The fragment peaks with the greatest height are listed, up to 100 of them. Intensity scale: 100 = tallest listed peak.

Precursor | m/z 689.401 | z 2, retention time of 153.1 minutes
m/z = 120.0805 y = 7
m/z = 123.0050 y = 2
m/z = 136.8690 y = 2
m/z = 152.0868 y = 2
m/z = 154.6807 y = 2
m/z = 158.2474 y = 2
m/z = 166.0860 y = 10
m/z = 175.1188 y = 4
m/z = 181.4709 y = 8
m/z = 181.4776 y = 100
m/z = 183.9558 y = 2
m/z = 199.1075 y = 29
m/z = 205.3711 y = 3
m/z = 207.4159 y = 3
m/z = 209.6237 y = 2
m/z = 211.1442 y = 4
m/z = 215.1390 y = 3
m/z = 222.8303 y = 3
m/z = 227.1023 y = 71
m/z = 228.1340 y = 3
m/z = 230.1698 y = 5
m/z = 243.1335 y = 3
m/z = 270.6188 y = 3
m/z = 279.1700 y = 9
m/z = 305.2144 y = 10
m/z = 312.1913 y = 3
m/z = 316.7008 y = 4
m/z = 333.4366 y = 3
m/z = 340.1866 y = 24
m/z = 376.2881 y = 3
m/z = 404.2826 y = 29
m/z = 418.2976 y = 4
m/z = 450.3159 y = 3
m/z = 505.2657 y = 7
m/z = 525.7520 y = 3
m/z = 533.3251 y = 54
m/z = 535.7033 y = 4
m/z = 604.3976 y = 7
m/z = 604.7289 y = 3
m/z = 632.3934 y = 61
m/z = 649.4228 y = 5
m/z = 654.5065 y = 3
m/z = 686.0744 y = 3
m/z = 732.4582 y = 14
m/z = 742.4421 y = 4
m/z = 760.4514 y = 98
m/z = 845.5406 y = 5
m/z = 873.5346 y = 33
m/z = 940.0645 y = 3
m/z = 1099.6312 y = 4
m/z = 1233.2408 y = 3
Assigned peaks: {"y1 +F": 166.0860, "y2 +L": 279.1700, "y4 +PE": 505.2657, "b1 +(tmtpro)-V": 404.2826, "b2 +E": 533.3251, "b3 +V": 632.3934, "b4 +Q": 760.4514, "b5 +L": 873.5346, "b7 +PE": 1099.6312, "b4-H2O": 742.4421, "a1": 376.2881, "a3": 604.3976, "a4": 732.4582, "a5": 845.5406, "internal PE-CO": 199.1075, "internal LP": 211.1442, "internal EL-CO": 215.1390, "internal PE": 227.1023, "internal VQ": 228.1340, "internal EL": 243.1335, "internal LPE": 340.1866, "Imm-F": 120.0805, "whole tag": 305.2144}
Assignment: (tmtpro)-VEVQLPELF - 0.99
PTMs: a TMTpro tag on the N-terminus
Chemical formula: C59[13C]7H105N11[15N]2O18
Calculated mass: 1376.7876 Da
Bond coverage: 7 of 8
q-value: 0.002
Observed mass: 1376.787 Da
Specificity: one end was not made by the enzyme

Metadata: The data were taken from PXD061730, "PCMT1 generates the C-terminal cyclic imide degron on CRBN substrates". Species in the dataset: Homo sapiens and Mus musculus. Conditions of this sample: run type: fraction series; material: hippocampus; tmt channels: wild type and Crbn knockout mice (4 each); fraction: 10. The protease used was trypsin. Instrument: Orbitrap Eclipse; fragmentation: HCD.